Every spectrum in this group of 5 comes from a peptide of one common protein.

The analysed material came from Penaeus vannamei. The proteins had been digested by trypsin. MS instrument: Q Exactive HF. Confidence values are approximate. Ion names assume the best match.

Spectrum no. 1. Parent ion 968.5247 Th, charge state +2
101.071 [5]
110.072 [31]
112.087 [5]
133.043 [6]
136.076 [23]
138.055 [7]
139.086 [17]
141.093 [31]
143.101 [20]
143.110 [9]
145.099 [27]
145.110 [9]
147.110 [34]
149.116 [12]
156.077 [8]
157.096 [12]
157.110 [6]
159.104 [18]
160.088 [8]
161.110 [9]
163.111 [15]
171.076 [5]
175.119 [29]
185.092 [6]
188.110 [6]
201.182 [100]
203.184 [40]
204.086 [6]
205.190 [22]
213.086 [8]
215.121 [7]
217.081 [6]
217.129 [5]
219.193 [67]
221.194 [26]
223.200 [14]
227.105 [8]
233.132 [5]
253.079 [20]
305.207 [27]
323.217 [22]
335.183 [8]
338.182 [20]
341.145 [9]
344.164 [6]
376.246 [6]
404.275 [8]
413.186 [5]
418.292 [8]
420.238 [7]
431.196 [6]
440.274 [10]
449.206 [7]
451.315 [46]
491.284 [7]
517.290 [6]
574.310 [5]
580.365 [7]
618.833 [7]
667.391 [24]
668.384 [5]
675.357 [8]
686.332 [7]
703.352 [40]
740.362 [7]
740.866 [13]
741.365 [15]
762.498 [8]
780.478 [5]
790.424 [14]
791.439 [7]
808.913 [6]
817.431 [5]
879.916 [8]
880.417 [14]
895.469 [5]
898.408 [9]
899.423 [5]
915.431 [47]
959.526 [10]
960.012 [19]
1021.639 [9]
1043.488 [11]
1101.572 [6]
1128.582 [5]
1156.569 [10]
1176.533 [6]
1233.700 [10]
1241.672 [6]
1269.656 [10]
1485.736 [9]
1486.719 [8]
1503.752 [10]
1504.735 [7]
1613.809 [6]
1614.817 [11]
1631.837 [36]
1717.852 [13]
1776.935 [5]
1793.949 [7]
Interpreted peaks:
mz,ion
101.071,imm(Q)
112.087,imm(R-NH3)
341.145,int(PDQ)
451.315,y1
517.290,b4
574.310,b5
580.365,y2
667.391,y3
675.357,a6
686.332,b6-NH3
703.352,b6
780.478,y4
898.408,b8-NH3
915.431,b8
959.526,prec-H2O++
960.012,prec-NH3++
1043.488,b9
1128.582,a10
1156.569,b10
1233.700,y8
1241.672,a11
1269.656,b11
1485.736,b13
Top hit: RNVFGEPDQLISEK[+304.2054]
Conf.: 99%

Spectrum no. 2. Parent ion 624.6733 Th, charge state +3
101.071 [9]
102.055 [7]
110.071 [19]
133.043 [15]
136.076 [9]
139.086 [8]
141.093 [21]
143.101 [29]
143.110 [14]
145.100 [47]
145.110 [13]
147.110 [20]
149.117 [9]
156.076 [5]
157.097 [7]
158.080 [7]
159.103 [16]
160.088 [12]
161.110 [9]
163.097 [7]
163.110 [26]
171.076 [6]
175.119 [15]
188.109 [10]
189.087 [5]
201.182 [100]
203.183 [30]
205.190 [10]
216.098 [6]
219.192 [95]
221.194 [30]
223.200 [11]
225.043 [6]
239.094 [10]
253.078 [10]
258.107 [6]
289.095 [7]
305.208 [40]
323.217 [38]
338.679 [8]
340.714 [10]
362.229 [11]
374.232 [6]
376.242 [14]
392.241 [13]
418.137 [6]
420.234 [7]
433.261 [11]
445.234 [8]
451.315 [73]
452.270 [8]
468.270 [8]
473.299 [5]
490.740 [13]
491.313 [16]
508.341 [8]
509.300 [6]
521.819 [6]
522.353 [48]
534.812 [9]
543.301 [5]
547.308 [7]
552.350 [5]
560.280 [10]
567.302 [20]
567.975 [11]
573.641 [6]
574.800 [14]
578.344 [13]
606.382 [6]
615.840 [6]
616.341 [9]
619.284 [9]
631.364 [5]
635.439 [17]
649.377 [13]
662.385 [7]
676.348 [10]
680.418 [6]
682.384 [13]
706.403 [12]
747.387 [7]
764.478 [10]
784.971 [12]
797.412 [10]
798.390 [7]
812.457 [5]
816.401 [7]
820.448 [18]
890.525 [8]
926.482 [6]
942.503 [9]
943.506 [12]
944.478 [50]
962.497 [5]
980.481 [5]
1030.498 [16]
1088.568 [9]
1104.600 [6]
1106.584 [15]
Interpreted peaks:
mz,ion
101.071,imm(Q)
102.055,imm(E)
133.043,imm(C(cam))
374.232,y4-NH3++
392.241,b1
451.315,y1
473.299,b2-H2O
491.313,b2
522.353,y2
574.800,y7-H2O++
578.344,b3
631.364,b4-H2O
635.439,y3
649.377,b4
706.403,b5
764.478,y4
820.448,b6
980.481,b7
Top hit: [+304.2054]-SVSAGNC[+57.0215]QELAK[+304.2054]
Conf.: 99%

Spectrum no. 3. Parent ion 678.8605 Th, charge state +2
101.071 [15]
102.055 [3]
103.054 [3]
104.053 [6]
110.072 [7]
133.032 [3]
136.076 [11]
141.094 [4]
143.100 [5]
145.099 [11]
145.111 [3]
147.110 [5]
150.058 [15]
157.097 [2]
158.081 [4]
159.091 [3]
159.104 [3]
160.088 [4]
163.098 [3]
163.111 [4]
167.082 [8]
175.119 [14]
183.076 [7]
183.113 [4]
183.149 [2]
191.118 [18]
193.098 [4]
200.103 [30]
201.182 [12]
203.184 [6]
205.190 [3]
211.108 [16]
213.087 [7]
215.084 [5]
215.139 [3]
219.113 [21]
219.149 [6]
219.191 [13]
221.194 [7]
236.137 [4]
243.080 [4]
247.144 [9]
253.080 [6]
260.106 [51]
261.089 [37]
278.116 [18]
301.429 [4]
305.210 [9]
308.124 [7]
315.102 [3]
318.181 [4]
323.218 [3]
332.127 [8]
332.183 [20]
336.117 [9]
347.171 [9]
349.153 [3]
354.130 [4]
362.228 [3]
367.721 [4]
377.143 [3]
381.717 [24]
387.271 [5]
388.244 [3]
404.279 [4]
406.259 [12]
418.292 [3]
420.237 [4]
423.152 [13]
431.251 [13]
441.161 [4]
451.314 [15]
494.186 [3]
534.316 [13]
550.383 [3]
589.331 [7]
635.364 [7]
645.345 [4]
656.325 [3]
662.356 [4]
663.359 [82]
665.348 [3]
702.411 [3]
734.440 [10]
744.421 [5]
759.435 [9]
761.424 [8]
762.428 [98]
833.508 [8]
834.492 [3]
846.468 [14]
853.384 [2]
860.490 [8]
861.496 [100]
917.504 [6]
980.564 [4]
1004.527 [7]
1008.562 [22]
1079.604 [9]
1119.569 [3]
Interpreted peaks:
mz,ion
101.071,imm(Q)
102.055,imm(E)
104.053,imm(M)
150.058,y1
191.118,int(FA-CO)
200.103,int(AQ)
219.113,int(FA)
219.149,int(VF-CO)
247.144,int(VF)
260.106,y2-H2O
261.089,y2-NH3
278.116,y2
305.210,intact tag
318.181,int(VFA)
332.127,y3-NH3
347.171,int(FAQ)
349.153,y3
406.259,b1
534.316,b2
635.364,a3
645.345,b3-H2O
663.359,b3
744.421,b4-H2O
762.428,b4
861.496,b5
980.564,a6
1008.562,b6
1079.604,b7
Top hit: [+304.2054]-TQEVVFAQM
Conf.: 99%

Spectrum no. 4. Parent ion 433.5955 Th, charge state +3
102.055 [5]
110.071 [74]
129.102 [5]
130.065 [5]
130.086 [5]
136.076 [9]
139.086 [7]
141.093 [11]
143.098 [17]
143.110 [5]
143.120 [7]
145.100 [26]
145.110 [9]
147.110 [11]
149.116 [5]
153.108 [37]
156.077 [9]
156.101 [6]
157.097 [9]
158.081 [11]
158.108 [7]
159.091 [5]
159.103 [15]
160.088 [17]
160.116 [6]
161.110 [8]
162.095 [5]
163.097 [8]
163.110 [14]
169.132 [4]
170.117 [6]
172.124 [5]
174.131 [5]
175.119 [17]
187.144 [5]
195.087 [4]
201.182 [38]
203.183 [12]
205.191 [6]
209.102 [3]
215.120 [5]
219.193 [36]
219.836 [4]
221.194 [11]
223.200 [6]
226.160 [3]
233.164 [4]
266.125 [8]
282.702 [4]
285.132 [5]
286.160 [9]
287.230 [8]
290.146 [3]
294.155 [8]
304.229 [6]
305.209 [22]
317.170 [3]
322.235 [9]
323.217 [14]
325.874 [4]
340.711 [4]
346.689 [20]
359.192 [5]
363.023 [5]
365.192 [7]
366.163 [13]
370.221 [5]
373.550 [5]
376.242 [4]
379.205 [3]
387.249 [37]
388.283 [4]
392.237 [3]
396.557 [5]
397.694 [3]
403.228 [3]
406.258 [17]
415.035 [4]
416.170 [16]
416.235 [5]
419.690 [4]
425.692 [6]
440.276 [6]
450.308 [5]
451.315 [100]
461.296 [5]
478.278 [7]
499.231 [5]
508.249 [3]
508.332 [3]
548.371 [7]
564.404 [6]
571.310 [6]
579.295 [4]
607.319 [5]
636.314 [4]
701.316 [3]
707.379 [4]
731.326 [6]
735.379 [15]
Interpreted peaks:
mz,ion
102.055,imm(E)
110.071,imm(H)
129.102,a2
139.086,b2-H2O
157.097,b2
226.160,y1++
266.125,int(GHA)
282.702,y2++
294.155,b3
305.209,intact tag
359.192,b8-H2O++
365.192,b4
379.205,int(GHAL)
451.315,y1
478.278,b5
564.404,y2
607.319,b6
707.379,a8
735.379,b8
Top hit: VGHALEAGLK[+304.2054]
Conf.: 98%

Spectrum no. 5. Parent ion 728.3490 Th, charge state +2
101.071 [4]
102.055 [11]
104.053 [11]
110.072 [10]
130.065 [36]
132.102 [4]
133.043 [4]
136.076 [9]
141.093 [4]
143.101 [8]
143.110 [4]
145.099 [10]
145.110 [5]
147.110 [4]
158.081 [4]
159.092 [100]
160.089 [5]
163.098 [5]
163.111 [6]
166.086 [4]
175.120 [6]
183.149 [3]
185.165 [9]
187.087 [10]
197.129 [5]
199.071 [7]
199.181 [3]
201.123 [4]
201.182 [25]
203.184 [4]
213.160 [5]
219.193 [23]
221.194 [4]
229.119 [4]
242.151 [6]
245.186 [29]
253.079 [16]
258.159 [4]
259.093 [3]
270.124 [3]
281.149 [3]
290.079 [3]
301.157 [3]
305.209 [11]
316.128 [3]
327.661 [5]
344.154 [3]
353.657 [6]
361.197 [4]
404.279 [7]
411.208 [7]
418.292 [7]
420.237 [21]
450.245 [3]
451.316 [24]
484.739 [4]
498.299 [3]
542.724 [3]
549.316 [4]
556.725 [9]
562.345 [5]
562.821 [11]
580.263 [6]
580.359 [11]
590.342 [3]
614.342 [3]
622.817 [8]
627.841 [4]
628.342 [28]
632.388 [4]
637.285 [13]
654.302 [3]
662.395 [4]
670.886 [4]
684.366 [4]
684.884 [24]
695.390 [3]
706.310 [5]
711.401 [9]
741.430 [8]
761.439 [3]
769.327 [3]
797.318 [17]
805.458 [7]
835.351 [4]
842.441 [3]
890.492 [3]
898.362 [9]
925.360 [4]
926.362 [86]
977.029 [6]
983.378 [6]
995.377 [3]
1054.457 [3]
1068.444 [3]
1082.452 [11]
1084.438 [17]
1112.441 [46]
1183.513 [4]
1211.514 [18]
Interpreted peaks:
mz,ion
102.055,imm(E)
132.102,y1
133.043,imm(C(cam))
159.092,imm(W)
245.186,y2
305.209,intact tag
420.237,b1
580.263,b2
637.285,b3
769.327,a4
797.318,b4
898.362,a5
926.362,b5
1084.438,a6
1112.441,b6
1183.513,a7
1211.514,b7
Top hit: [+304.2054]-DC[+57.0215]GC[+57.0215]EWVIL
Conf.: 99%

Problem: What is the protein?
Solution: Triosephosphate isomerase (TIM, K0E682).

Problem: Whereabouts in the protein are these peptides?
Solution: DCGCEWVIL (86-94), RNVFGEPDQLISEK (100-113), VGHALEAGLK (114-123), TQEVVFAQM (140-148), SVSAGNCQELAK (212-223).

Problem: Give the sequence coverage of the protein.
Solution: The peptides cover 54 of the 249 residues, i.e. 22%.